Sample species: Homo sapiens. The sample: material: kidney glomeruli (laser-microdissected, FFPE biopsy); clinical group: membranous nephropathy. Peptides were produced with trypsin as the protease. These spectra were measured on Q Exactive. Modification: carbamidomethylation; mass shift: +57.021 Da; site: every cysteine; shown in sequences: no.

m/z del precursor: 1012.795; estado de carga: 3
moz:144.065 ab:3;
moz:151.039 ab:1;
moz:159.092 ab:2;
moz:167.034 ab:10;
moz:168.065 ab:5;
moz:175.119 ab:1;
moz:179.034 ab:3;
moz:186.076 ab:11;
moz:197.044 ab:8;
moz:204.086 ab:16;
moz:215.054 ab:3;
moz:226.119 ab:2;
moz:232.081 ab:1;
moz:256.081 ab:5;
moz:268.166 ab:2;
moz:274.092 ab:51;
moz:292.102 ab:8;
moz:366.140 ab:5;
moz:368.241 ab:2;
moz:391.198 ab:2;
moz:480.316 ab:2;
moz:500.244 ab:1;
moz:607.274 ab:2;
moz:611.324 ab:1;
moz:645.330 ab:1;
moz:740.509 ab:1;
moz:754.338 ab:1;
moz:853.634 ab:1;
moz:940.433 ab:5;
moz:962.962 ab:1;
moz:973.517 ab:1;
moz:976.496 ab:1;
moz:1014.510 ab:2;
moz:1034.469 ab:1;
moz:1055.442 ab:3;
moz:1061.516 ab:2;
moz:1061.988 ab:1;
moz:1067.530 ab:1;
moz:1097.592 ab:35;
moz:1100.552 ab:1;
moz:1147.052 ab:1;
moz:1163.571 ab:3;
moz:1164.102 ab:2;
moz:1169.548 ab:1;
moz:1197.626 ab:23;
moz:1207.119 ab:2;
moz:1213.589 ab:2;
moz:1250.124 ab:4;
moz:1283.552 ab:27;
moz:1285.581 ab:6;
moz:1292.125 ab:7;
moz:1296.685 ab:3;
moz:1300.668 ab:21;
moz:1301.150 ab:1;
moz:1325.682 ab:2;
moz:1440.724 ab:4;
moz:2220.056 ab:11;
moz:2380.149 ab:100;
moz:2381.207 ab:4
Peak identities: no assignments
Likeliest peptide: no peptide assigned
Neutral mass: 3035.363 Da